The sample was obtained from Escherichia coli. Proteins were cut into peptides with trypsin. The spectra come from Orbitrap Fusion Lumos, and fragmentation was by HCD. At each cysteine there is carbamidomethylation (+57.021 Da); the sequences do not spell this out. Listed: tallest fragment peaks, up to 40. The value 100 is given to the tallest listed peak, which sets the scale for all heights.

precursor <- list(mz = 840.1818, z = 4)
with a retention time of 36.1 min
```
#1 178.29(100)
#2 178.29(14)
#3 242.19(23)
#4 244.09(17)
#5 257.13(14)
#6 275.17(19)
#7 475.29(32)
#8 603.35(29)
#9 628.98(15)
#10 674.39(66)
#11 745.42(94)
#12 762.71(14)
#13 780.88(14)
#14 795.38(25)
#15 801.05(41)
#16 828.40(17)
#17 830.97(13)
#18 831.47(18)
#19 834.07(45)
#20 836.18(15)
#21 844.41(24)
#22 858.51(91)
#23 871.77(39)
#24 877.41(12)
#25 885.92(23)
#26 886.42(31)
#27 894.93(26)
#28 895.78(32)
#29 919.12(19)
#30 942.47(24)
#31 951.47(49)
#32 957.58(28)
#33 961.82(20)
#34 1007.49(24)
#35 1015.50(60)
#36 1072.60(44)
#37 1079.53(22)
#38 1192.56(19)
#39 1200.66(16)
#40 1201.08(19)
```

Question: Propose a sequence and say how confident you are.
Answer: QVHEQCLALHSQQQTLQQQDVLAAQSLQK
Confidence: confident

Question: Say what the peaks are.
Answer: {"745.42": "y7", "858.51": "y8", "674.39": "y6", "1015.50": "b17(2+)", "951.47": "b16(2+)", "834.07": "b21(3+)", "1072.60": "y10", "801.05": "b20(3+)", "871.77": "b22(3+)", "475.29": "y4", "886.42": "b15-NH3(2+)", "603.35": "y5", "957.58": "y9", "894.93": "b15(2+)", "844.41": "b14(2+)", "942.47": "b16-H2O(2+)", "885.92": "b15-H2O(2+)", "1079.53": "b9", "961.82": "b25(3+)", "919.12": "b24(3+)", "1192.56": "b20-NH3(2+)", "275.17": "y2", "1201.08": "b20(2+)", "244.09": "int QD", "1200.66": "y11", "762.71": "b19(3+)", "257.13": "int QQ"}

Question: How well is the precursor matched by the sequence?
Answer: A theoretical m/z of 840.1797 puts the error at +2.5 ppm.

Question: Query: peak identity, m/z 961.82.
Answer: That peak, m/z 961.82, is b25(3+): the first 25 residues (QVHEQCLALHSQQQTLQQQDVLAAQ), charge 3+.

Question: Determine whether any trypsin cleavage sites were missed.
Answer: No site was missed.